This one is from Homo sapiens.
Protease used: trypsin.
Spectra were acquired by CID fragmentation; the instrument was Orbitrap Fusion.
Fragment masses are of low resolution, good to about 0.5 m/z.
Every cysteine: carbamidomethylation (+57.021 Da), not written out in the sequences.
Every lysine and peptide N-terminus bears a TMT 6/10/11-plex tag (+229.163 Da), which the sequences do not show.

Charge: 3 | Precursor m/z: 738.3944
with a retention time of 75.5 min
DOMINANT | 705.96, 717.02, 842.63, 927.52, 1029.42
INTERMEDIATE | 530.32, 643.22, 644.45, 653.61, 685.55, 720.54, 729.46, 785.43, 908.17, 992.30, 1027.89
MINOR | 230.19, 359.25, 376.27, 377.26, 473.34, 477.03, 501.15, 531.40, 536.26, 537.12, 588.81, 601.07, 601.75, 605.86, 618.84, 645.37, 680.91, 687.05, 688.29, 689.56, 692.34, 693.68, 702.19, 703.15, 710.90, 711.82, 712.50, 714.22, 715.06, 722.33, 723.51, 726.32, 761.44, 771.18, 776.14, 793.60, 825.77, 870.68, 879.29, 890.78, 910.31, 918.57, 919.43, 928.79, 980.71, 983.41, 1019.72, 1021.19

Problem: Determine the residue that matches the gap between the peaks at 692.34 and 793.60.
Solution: Gap 101.26: threonine (T), residue mass 101.05.

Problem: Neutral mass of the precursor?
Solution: 2212.161 Da; that is (m/z − 1.00728) times 3.

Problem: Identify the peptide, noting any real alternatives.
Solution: FWETDESSKDGPK (prob. 99%)

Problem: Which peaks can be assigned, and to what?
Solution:
  376.27 y(1)
  473.34 y(2)
  530.32 y(3)
  588.81 y(7)^2+
  653.61 y(8)^2+
  710.90 y(9)^2+
  761.44 y(10)^2+
  692.34 b(3)
  793.60 b(4)
  842.63 b(10)^2+
  359.25 y(1)-NH3
  531.40 y(3) iso1

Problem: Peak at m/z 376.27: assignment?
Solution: At m/z 376.27: y(1), corresponding to the last residue (K), charge 1+.

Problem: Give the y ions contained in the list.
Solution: y1, y2, y3, y7, y8, y9 and y10.